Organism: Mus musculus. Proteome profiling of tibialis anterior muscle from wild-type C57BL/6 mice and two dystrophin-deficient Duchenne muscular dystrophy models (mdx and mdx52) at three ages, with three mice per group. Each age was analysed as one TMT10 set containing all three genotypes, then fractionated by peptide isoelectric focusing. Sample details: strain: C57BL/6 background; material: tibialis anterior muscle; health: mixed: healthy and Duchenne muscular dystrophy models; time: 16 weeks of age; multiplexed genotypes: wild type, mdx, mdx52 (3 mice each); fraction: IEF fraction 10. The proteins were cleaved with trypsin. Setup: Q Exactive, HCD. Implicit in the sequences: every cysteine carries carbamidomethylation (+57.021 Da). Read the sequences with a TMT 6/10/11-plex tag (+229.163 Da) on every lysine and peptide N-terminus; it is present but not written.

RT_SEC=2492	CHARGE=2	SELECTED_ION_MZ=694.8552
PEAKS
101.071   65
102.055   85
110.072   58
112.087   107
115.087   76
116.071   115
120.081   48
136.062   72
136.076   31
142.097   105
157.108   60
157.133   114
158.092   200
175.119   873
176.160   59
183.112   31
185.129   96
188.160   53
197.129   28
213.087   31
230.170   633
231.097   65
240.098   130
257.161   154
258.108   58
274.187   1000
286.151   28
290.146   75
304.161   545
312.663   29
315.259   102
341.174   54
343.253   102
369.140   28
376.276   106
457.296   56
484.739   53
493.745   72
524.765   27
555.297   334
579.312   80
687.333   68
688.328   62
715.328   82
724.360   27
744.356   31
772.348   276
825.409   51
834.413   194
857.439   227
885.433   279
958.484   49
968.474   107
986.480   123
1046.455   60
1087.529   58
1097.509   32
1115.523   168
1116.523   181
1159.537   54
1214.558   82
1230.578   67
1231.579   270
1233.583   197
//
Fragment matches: y2 at 274.19, y1 at 175.12, intact tag at 230.17, b3 at 555.30, b6 at 885.43, b5 at 772.35, a6 at 857.44, y1-NH3 at 158.09, y7 at 834.41, b8 M+1 at 1116.52, b8 at 1115.52, y2-NH3 at 257.16, b7 at 986.48, b7-H2O at 968.47, Imm-R-NH3 at 112.09, a1 at 315.26, b1 at 343.25, Imm-E at 102.06, b4 at 715.33, a4 at 687.33, internal TE at 231.10, y9 at 1046.46, y1-H2O at 157.11, a8 at 1087.53, a7 at 958.48, b8-H2O at 1097.51, internal TE-H2O at 213.09, a5 at 744.36
Interpretation: LDD[-18.0106]CGLTEVR, probability 0.50; or LD[-18.0106]DCGLTEVR, probability 0.40
These differ only in where the modification sits.
Organism: Mus musculus | Measured neutral mass: 1387.696 Da